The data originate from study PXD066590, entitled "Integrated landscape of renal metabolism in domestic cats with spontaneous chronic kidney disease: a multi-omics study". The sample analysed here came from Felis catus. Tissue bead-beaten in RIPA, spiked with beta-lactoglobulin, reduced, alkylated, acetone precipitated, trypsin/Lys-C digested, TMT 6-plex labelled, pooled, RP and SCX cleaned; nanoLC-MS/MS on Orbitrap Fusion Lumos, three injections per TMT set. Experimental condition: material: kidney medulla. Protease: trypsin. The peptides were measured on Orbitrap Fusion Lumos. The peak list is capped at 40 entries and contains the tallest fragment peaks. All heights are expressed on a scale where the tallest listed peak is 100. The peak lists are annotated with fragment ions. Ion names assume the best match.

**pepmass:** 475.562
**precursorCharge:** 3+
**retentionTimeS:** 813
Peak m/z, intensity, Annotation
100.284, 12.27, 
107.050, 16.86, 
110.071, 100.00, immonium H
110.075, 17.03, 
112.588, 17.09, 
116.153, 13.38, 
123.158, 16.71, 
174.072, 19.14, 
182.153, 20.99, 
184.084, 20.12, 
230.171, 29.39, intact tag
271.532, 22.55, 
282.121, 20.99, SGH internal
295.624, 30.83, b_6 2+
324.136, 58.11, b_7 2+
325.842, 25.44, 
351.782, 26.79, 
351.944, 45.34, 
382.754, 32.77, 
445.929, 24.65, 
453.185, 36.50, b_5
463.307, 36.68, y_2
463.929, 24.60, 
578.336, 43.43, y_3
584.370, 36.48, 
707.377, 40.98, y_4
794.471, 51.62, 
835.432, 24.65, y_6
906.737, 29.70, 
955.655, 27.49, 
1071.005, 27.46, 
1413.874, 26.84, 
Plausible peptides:
  HGNSGHGAEDSK(tmt) (99%)
Modifications: a TMT 6/10/11-plex tag on K12
Elemental formula: C54[13C]4H90N19[15N]O22
Calculated monoisotopic mass: 1423.6643 Da
Matched intensity: 43%
Bond coverage: 6 of 11
Measured neutral mass: 1423.664 Da